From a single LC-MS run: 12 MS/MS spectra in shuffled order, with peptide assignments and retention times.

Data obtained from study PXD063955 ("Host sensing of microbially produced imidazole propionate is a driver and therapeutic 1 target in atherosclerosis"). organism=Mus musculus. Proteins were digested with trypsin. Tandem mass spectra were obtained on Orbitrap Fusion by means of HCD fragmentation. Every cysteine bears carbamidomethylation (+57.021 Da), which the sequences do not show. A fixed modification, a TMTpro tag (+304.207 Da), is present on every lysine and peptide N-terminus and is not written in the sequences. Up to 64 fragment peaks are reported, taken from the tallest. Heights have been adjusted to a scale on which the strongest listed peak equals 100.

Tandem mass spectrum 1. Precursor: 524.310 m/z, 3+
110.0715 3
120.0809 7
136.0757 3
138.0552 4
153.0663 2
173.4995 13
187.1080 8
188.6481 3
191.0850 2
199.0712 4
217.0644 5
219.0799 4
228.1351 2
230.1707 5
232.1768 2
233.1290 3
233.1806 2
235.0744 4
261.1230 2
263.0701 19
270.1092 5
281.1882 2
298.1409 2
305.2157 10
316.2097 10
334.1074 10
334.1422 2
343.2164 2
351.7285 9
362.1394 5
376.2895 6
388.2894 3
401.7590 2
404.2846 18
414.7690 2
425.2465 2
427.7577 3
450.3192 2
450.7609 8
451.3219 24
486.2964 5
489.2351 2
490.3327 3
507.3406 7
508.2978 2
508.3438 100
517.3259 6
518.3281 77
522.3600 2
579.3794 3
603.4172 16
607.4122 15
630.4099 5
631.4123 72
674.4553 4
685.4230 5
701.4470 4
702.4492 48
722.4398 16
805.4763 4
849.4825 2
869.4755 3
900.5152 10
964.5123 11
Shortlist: {"VNLAM(ox)DVGK": "near certain, 99%"}
Assignments: y2 (508.3438), b2 (518.3281), b3 (631.4123), b4 (702.4492), y1 (451.3219), internal M(ox)D (263.0701), b1 (404.2846), y4 (722.4398), a3 (603.4172), y3 (607.4122), b6 (964.5123), b6-CH4SO (900.5152), internal AM(ox)D (334.1074), whole tag (305.2157), a1 (376.2895), b4-NH3 (685.4230), internal M(ox)DV (362.1394), internal AM(ox) (219.0799), y5-CH4SO (805.4763), a4 (674.4553), internal M(ox)D-CO (235.0744), a2 (490.3327), y5 (869.4755), b5 (849.4825), internal NL (228.1351), internal AM(ox)-CO (191.0850)
Recorded at 140.7 min

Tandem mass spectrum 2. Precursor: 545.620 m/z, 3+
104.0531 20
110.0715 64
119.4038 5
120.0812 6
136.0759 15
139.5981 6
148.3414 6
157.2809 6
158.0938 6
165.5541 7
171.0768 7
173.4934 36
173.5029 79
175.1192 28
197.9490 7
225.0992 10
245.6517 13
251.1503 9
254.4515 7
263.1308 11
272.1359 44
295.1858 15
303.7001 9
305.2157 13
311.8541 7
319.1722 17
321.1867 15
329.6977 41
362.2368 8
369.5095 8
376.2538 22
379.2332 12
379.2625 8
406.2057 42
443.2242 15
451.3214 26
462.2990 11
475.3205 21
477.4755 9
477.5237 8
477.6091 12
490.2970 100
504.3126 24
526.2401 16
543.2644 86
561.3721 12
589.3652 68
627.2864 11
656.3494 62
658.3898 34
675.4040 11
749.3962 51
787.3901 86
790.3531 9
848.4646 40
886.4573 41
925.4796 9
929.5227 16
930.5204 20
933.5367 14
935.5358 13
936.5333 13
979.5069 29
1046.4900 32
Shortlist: {"GQVCVMIHSGSR": "near certain, 99%"}
Assignments: b2 (490.2970), y7 (787.3901), y5 (543.2644), b3 (589.3652), immonium H (110.0715), y6 (656.3494), b4 (749.3962), y5²⁺ (272.1359), y4 (406.2057), y8 (886.4573), b5 (848.4646), y9 (1046.4900), b6 (979.5069), y1 (175.1192), immonium M (104.0531), y3 (319.1722), y5-NH3 (526.2401), whole tag (305.2157), a3 (561.3721), a2 (462.2990), y5-H2O²⁺ (263.1308), internal HS (225.0992), internal IH (251.1503), b1 (362.2368), y1-NH3 (158.0938)
Recorded at 72.9 min

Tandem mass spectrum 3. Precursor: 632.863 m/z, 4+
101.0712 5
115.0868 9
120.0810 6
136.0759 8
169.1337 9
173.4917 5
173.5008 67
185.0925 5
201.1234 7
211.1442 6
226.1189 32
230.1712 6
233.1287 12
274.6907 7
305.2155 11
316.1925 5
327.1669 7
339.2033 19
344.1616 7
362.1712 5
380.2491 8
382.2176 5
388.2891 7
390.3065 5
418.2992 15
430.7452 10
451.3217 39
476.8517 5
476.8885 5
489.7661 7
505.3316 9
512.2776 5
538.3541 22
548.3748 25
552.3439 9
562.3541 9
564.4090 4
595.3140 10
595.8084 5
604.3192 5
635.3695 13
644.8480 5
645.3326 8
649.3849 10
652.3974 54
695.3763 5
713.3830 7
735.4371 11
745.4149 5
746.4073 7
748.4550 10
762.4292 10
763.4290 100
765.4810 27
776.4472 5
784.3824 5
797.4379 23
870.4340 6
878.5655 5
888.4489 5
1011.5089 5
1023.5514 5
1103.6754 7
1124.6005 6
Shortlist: {"LSGSNPYTTVTPQIINSK": "near certain, 99%"}
Assignments: b5 (763.4290), y3 (652.3974), y1 (451.3217), internal PQ (226.1189), y4 (765.4810), y2 (538.3541), internal PQI (339.2033), b1 (418.2992), y3-NH3 (635.3695), a5 (735.4371), whole tag (305.2155), y4-NH3 (748.4550), b4 (649.3849), b2 (505.3316), y7²⁺ (552.3439), b3 (562.3541), immonium Y (136.0759), internal TV (201.1234), y7 (1103.6754), b5-NH3 (746.4073), internal PYT-H2O (344.1616), internal TPQ (327.1669), b8 (1124.6005), b5-H2O (745.4149), y5 (878.5655), immonium Q (101.0712), b7 (1023.5514), internal PYT (362.1712), a1 (390.3065)
Recorded at 210.3 min

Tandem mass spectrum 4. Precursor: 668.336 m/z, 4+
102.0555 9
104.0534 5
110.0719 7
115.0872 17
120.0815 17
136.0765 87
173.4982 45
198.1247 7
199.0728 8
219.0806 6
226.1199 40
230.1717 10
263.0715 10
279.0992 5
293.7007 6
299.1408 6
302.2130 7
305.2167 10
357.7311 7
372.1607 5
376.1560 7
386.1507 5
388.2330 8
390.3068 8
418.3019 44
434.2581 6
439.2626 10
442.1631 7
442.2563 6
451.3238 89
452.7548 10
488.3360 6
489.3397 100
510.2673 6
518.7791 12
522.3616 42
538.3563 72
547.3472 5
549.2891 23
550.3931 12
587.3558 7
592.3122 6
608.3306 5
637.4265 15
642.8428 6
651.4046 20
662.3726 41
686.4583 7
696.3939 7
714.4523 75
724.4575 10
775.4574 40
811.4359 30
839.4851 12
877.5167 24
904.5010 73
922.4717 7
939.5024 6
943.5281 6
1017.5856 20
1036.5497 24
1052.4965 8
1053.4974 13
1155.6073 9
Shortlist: {"IAPQYYDMSNFPQCEAK": "near certain, 99%"}
Assignments: b2 (489.3397), y1 (451.3238), immonium Y (136.0765), b4 (714.4523), b1 (418.3019), y2 (522.3616), internal PQ (226.1199), y4 (811.4359), y6 (1036.5497), b5 (877.5167), y3 (651.4046), immonium F (120.0815), y6²⁺ (518.7791), whole tag (305.2167), immonium E (102.0555), b7 (1155.6073), a1 (390.3068), a4 (686.4583), internal PQ-CO (198.1247), internal YYD (442.1631), y5-NH3 (922.4717), internal MS (219.0806), y6-NH3²⁺ (510.2673), y7²⁺ (592.3122), y5 (939.5024), immonium M (104.0534), internal PQC (386.1507), internal YD (279.0992)
Recorded at 211.6 min

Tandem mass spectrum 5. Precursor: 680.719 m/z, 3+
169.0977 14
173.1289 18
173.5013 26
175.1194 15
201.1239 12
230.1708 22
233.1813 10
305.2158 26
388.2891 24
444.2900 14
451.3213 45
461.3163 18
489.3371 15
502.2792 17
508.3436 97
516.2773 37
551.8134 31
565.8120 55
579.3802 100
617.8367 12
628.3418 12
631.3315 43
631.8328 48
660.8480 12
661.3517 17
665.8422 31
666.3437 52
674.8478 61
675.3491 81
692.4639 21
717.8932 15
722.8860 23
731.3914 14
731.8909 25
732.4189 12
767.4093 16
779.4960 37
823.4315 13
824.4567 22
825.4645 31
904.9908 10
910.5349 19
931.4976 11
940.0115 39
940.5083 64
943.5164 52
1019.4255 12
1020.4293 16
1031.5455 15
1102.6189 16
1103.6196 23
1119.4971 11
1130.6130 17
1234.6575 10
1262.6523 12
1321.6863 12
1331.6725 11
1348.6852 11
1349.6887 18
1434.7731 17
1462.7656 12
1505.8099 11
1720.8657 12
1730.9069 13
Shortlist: {"RPGEEGTVMSLAGK": "near certain, 99%"}
Assignments: y3 (579.3802), y2 (508.3436), b10²⁺+i (675.3491), b10²⁺ (674.8478), b8²⁺ (565.8120), b9²⁺+i (631.8328), y1 (451.3213), b9²⁺ (631.3315), y5 (779.4960), b7²⁺ (516.2773), b10-H2O²⁺ (665.8422), whole tag (305.2158), y4 (692.4639), y6 (910.5349), internal TV-CO (173.1289), b1 (461.3163), b10+i (1349.6887), b8 (1130.6130), a8 (1102.6189), b7 (1031.5455), b11²⁺ (731.3914), internal TV (201.1239), b10-NH3 (1331.6725), b10 (1348.6852)
Recorded at 121.6 min

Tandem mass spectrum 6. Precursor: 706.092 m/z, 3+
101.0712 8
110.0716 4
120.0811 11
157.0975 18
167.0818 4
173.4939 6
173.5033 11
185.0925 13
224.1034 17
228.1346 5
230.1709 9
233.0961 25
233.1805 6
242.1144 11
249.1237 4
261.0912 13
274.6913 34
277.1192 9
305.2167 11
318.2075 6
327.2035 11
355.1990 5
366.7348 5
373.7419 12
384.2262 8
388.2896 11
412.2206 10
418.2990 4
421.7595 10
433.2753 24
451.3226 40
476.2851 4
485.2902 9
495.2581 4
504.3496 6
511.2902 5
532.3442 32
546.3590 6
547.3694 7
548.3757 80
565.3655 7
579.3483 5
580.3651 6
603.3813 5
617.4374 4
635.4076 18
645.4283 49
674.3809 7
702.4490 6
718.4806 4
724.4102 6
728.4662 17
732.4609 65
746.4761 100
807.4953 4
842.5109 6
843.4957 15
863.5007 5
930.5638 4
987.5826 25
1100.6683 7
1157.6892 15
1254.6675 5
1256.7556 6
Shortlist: {"QVLTPSGLGVQPSPK": "near certain, 99%"}
Assignments: b4 (746.4761), y2 (548.3757), y4 (732.4609), b3 (645.4283), y1 (451.3226), y2²⁺ (274.6913), b2 (532.3442), b7 (987.5826), b1 (433.2753), y3 (635.4076), internal GV (157.0975), b4-H2O (728.4662), internal PSG-H2O (224.1034), b9 (1157.6892), y5-NH3 (843.4957), internal PS (185.0925), whole tag (305.2167), internal GLGV (327.2035), internal PSG (242.1144), internal VQPS (412.2206), y5-H2O²⁺ (421.7595), immonium Q (101.0712), b8 (1100.6683), b10 (1256.7556), y3²⁺ (318.2075), y14²⁺ (842.5109), a2 (504.3496), internal PSGLGV (511.2902), internal PSGL (355.1990), y4²⁺ (366.7348), internal VQ (228.1346), internal PS-H2O (167.0818), b6 (930.5638), a3 (617.4374), a4 (718.4806)
Recorded at 169.8 min

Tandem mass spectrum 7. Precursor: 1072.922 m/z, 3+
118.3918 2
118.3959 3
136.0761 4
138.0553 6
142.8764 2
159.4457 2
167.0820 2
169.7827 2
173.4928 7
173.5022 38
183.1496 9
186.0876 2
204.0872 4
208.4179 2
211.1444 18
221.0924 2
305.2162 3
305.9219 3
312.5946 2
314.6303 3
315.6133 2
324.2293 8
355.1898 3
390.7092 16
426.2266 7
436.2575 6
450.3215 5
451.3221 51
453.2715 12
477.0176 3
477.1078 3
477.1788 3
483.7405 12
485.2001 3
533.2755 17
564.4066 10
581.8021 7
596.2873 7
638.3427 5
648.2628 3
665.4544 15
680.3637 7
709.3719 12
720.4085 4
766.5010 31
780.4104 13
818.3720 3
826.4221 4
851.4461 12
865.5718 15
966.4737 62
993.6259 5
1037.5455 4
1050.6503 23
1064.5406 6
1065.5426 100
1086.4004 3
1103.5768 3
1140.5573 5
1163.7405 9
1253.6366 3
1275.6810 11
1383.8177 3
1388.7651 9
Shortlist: {"MCLAADVPLIESGTAGYLGQVTTIK": "near certain, 99%"}
Assignments: b7 (1065.5426), b6 (966.4737), y1 (451.3221), y4 (766.5010), y7 (1050.6503), internal PL (211.1444), y3 (665.4544), y5 (865.5718), b4 (780.4104), b5 (851.4461), internal PLIE (453.2715), b3 (709.3719), b9 (1275.6810), y2 (564.4066), y8 (1163.7405), b10 (1388.7651), internal PL-CO (183.1496), y3-H2O²⁺ (324.2293), b2 (596.2873), b1 (436.2575), y6 (993.6259), a7 (1037.5455), immonium Y (136.0761), y10 (1383.8177), whole tag (305.2162), internal GY (221.0924), internal GQ (186.0876)
Recorded at 336.4 min

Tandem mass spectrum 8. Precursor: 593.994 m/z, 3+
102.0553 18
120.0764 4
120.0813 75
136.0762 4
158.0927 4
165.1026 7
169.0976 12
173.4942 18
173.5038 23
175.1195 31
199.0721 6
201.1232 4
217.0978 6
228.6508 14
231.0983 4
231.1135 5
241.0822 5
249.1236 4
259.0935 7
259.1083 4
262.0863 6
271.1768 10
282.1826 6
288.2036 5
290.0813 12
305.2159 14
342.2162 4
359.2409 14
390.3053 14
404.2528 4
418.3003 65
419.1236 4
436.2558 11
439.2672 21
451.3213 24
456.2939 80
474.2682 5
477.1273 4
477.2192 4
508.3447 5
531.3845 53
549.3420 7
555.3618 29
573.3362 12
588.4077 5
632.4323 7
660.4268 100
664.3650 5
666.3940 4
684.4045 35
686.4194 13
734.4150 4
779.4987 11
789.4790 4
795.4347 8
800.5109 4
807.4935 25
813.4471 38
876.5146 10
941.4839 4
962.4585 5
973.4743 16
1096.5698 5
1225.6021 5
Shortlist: {"LIEFCEEVPALR": "near certain, 99%"}
Assignments: b3 (660.4268), y4 (456.2939), immonium F (120.0813), b1 (418.3003), b2 (531.3845), y7 (813.4471), y6 (684.4045), y1 (175.1195), y5 (555.3618), b4 (807.4935), y4-NH3 (439.2672), immonium E (102.0553), y8 (973.4743), whole tag (305.2159), y4²⁺ (228.6508), y3 (359.2409), a1 (390.3053), internal CE (290.0813), internal PA (169.0976), a4 (779.4987), y2-NH3 (271.1768), y7-H2O (795.4347), a3 (632.4323), internal EE (259.0935), internal PAL (282.1826), internal CE-CO (262.0863), internal EE-H2O (241.0822), b6 (1096.5698), b7 (1225.6021), y2 (288.2036), internal CEE (419.1236), y1-NH3 (158.0927), y3-NH3 (342.2162), b4-H2O (789.4790), internal EE-CO (231.0983), y6-H2O (666.3940)
Recorded at 268.2 min

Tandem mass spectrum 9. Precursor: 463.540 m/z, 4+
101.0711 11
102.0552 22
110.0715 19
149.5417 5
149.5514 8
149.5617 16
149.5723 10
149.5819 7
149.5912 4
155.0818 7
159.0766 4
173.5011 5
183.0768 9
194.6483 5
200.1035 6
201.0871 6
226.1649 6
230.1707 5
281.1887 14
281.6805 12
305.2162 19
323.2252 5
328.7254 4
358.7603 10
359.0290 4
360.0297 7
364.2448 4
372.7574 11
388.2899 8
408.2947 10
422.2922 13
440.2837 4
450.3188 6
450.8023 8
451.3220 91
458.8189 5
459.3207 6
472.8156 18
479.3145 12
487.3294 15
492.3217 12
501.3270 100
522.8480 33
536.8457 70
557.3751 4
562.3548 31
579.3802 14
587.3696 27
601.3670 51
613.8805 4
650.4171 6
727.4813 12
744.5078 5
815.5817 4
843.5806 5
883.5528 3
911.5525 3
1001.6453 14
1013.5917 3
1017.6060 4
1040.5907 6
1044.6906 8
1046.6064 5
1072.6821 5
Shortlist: {"RIVAVTGAEAQK": "near certain, 99%"}
Assignments: b7²⁺ (501.3270), y1 (451.3220), b8²⁺ (536.8457), b9²⁺ (601.3670), y2-NH3 (562.3548), immonium E (102.0552), whole tag (305.2162), b6²⁺ (472.8156), y2 (579.3802), b7 (1001.6453), b5²⁺ (422.2922), b4-NH3 (727.4813), y2-NH3²⁺ (281.6805), b7-H2O²⁺ (492.3217), b4²⁺ (372.7574), immonium Q (101.0711), internal AE-H2O (183.0768), a8 (1044.6906), y3 (650.4171), internal AQ (200.1035), y1²⁺ (226.1649), internal AE (201.0871), b4 (744.5078), b8 (1072.6821), b5 (843.5806), b4-NH3²⁺ (364.2448), a5 (815.5817), b2-NH3 (557.3751), b3-NH3²⁺ (328.7254), internal TG (159.0766)
Recorded at 96.4 min

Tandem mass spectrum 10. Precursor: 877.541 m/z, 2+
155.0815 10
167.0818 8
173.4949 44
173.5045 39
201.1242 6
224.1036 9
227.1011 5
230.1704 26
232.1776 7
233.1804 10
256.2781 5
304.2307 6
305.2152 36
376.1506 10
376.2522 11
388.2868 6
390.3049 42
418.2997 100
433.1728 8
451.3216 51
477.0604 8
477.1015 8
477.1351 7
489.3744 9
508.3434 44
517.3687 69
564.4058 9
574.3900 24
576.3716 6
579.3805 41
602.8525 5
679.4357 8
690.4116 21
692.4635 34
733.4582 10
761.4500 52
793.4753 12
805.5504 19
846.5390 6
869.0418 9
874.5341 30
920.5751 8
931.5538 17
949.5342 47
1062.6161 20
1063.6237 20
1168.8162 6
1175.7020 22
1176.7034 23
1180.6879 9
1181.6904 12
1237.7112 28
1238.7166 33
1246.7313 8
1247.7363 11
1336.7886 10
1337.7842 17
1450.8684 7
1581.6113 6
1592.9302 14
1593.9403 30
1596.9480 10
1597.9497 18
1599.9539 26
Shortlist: {"LVGPYDILAGK": "near certain, 99%"}
Assignments: b1 (418.2997), b2 (517.3687), y1 (451.3216), b6 (949.5342), y2 (508.3434), a1 (390.3049), y3 (579.3805), whole tag (305.2152), y4 (692.4635), y9+i (1238.7166), y9 (1237.7112), b3 (574.3900), b8+i (1176.7034), b8 (1175.7020), b7+i (1063.6237), b7 (1062.6161), y5 (805.5504), y10+i (1337.7842), y8+i (1181.6904), b9+i (1247.7363), y10 (1336.7886), internal GP (155.0815), internal PYD (376.1506), a2 (489.3744), y8 (1180.6879), internal GPYD (433.1728), b9 (1246.7313), y6 (920.5751)
Recorded at 275.7 min

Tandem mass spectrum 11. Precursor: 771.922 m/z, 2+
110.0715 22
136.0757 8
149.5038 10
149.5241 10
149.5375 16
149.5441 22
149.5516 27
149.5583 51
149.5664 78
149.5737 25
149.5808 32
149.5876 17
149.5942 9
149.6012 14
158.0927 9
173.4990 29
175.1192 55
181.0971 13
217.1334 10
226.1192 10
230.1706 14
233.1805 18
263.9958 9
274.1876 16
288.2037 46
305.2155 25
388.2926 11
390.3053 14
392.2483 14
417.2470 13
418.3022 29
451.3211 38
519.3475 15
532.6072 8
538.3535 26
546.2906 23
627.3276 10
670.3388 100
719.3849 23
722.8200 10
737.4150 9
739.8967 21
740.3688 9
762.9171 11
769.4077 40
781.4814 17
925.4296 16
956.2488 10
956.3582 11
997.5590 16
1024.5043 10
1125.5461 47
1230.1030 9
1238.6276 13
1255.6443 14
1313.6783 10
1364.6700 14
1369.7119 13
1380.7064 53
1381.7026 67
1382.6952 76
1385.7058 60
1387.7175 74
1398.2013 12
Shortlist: {"LTVYSEEELR": "near certain, 99%"}
Assignments: y1 (175.1192), y9 (1125.5461), y2 (288.2037), b1 (418.3022), whole tag (305.2155), y4 (546.2906), b4 (781.4814), b6 (997.5590), y7 (925.4296), b2 (519.3475), a1 (390.3053), b8 (1255.6443), y3 (417.2470), p-H2O²⁺ (762.9171), y8 (1024.5043), y1-NH3 (158.0927), immonium Y (136.0757)
Recorded at 139.4 min

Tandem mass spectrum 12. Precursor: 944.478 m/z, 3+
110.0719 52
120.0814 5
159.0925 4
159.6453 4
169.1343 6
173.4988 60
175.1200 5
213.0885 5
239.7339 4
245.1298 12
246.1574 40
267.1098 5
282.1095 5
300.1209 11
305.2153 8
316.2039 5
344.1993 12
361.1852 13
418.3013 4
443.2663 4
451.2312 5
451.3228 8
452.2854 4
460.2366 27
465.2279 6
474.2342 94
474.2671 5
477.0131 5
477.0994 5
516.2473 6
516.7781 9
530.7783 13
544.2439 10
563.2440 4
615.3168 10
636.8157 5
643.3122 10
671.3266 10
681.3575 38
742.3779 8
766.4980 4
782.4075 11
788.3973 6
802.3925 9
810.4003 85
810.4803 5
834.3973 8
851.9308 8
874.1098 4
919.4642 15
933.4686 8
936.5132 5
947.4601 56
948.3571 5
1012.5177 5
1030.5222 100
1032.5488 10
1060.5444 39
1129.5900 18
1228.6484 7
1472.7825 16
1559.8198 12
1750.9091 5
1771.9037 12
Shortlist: {"FNDEHIPDSPFVVPVASLSDDAR": "near certain, 99%"}
Assignments: y10 (1030.5222), b5²⁺ (474.2342), b4 (810.4003), b5 (947.4601), immonium H (110.0719), y2 (246.1574), b6 (1060.5444), b3 (681.3575), y11 (1129.5900), y14 (1472.7825), a5 (919.4642), b6²⁺ (530.7783), y3 (361.1852), internal PF (245.1298), y15 (1559.8198), internal PFV (344.1993), y17 (1771.9037), internal PDS (300.1209), a4 (782.4075), b9-H2O²⁺ (671.3266), internal PDSPF (544.2439), a6 (1032.5488), internal PDSPFV (643.3122), b11²⁺ (802.3925), b12²⁺ (851.9308), y8 (834.3973), whole tag (305.2153), y9 (933.4686), b5-H2O²⁺ (465.2279), y1 (175.1200), b8²⁺ (636.8157), immonium F (120.0814), internal EH (267.1098), internal PDS-H2O (282.1095), internal PD (213.0885), y10-H2O (1012.5177), internal PFVV (443.2663), y5 (563.2440), b1 (452.2854)
Recorded at 273.4 min